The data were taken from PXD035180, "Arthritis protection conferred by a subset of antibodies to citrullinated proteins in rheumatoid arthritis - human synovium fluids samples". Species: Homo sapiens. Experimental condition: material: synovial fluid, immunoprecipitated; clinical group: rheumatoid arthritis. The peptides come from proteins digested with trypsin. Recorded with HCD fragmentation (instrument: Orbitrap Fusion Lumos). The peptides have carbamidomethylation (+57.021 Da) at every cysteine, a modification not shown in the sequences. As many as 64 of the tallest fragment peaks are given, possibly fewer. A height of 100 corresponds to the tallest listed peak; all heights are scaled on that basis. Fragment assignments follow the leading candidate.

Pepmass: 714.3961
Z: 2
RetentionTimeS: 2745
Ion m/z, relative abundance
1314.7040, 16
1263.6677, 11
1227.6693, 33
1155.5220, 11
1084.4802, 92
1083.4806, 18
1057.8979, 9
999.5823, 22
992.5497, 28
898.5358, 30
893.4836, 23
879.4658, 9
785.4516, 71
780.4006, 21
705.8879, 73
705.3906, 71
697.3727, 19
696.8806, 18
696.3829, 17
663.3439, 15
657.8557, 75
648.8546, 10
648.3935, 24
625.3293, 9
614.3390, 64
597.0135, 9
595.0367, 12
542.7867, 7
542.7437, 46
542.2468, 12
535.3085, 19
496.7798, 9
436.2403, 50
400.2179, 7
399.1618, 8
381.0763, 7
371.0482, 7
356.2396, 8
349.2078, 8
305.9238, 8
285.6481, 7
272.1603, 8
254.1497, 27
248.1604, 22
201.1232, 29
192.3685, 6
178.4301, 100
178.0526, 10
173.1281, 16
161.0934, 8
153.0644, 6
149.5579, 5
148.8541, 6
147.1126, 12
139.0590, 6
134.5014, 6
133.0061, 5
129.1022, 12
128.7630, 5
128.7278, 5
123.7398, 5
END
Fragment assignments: 147.1126: y1; 248.1604: y2; 349.2078: y3; 436.2403: y4; 535.3085: y5; 648.3935: y6; 785.4516: y7; 898.5358: y8; 999.5823: y9; 1227.6693: y12; 614.3390: y12 2+; 1314.7040: y13; 657.8557: y13 2+; 201.1232: b2; 780.4006: b8; 893.4836: b9; 992.5497: b10; 496.7798: b10 2+; 129.1022: y1-H2O; 648.8546: y13-H2O 2+; 625.3293: b7-H2O; 1263.6677: b13-H2O; 173.1281: a2; 705.3906: parent-H2O 2+; 705.8879: parent-NH3 2+
Candidates, best first:
#1 LSGGNTLHLVSTTK [very strong]
PTMs: none | Theoretical neutral mass: 1426.7780 Da | Precursor mass error: -0.2 ppm | Intensity explained: 58% | Bond coverage: 11 of 13 | Peptide ends: one end was not made by the enzyme | Order not fixed by the main ion series: G3-N5